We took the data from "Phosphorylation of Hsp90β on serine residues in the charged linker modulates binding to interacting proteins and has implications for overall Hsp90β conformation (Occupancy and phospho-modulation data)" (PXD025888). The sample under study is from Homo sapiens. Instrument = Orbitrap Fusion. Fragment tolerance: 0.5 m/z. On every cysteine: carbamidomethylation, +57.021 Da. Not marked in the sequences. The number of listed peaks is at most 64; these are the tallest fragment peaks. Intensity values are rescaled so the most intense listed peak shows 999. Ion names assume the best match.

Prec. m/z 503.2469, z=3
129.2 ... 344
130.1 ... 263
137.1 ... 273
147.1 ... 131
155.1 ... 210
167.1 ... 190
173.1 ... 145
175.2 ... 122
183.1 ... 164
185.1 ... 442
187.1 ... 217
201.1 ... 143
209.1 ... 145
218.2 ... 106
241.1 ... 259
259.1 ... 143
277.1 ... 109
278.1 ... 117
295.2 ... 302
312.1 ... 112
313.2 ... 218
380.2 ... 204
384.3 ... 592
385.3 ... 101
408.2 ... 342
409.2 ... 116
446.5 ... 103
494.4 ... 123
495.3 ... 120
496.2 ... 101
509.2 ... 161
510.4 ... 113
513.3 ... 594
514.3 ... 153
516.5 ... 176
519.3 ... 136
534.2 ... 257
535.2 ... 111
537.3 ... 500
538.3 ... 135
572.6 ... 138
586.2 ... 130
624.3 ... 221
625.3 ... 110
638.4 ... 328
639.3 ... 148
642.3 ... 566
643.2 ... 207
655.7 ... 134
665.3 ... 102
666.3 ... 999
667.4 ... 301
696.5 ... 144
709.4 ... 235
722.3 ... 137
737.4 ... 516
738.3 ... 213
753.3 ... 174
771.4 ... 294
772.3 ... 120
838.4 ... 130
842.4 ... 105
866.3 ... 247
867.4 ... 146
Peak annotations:
ion	m/z
y1	185.1
y2	313.2
y3	384.3
y4	513.3
y5	642.3
y6	771.4
y7	842.4
b2	295.2
b3	408.2
b4	537.3
b5	666.3
b6	737.4
b7	866.3
y5-H2O	624.3
b2-NH3	278.1
b4-H2O	519.3
a5	638.4
y3 13C	385.3
b3 13C	409.2
y4 13C	514.3
b4 13C	538.3
y5 13C	643.2
b5 13C	667.4
b6 13C	738.3
y6 13C	772.3
b7 13C	867.4
Best match: R(+10)QLEEAEEEAQR(+10)
Assignment confidence: almost certain
Modifications: a heavy SILAC label on R1 and a heavy SILAC label on R12 | Formula: C47[13C]12H98N12[15N]8O25 | Theoretical neutral mass: 1506.7177 Da | Share of listed intensity explained: 57% | Backbone bonds with an ion: 10 of 11 | Protein: Myosin-9 (MYH9, P35579) | Protein positions: 1877-1888 | Neutral mass: 1506.719 Da